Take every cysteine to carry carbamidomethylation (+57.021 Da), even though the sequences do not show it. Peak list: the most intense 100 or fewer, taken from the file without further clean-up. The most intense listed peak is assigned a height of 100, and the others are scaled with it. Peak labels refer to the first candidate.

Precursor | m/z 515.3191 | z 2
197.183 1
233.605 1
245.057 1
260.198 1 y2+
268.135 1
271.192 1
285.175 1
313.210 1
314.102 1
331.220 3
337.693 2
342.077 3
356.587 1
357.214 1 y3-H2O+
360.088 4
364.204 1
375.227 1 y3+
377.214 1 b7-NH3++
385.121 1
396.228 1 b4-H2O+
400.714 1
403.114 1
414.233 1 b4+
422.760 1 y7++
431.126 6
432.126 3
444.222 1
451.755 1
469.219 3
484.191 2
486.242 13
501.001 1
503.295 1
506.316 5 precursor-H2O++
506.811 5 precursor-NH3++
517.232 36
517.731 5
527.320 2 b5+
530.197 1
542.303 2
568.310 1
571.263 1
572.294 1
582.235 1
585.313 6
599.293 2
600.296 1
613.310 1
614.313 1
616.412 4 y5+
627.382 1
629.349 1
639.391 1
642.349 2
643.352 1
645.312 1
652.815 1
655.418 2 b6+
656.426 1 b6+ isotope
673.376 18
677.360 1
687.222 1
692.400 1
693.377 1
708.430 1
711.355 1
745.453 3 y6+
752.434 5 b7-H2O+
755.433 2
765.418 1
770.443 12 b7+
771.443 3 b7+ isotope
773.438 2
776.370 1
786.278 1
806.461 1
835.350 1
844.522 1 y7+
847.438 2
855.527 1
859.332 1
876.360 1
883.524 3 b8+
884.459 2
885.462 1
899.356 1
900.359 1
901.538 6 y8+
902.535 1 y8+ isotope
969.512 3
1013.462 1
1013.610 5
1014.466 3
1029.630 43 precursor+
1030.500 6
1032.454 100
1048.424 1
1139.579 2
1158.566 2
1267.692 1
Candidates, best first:
1. KGVELKDIK 0.90
Chemical formula: C46H84N12O14 | Mass error: +0.6 ppm | Bond coverage: 8 of 8 | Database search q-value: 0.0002 | Protein match: Complement component C9 (C9, P02748) | Location: 370-378

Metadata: The analysed material came from Homo sapiens. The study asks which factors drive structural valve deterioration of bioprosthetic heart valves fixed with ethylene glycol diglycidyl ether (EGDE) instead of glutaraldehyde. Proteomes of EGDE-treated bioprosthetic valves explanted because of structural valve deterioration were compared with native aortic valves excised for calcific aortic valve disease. Protease for the digest: trypsin. Measured on maXis.